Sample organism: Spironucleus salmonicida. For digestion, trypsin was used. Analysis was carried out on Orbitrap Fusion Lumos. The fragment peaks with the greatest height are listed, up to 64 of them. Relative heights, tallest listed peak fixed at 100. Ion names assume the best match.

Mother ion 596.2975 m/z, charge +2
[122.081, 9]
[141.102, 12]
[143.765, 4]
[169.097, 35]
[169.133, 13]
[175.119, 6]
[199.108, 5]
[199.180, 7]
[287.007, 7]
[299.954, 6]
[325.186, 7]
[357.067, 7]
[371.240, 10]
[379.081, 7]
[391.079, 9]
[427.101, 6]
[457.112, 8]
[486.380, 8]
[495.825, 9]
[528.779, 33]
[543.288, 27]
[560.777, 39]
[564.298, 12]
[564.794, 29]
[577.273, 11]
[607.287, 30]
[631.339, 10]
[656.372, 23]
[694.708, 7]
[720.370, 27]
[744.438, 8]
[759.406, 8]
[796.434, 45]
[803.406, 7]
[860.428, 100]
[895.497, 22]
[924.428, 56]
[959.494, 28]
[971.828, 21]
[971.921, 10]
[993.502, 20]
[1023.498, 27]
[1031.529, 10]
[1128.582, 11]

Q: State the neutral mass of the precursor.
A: With 1.00728 as the proton mass, (m/z − 1.00728) × 2 = 1190.580 Da.

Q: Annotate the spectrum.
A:
- y1, 175.119
- y5, 607.287
- y6, 720.370
- y8, 924.428
- y9, 1023.498
- y10(2+), 560.777
- b2, 169.097
- b4, 325.186
- y3-CH4SO, 371.240
- y5-CH4SO, 543.288
- y6-CH4SO, 656.372
- y7-CH4SO, 803.406
- y8-CH4SO, 860.428
- y9-CH4SO, 959.494
- y10-CH4SO(2+), 528.779
- a2, 141.102
- precursor-CH4SO(2+), 564.298

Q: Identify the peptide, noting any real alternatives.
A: APVGM(+15.99)IGDM(+15.99)LR
How sure: secure

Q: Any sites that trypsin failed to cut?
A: It has none.

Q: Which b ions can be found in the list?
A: b2 and b4.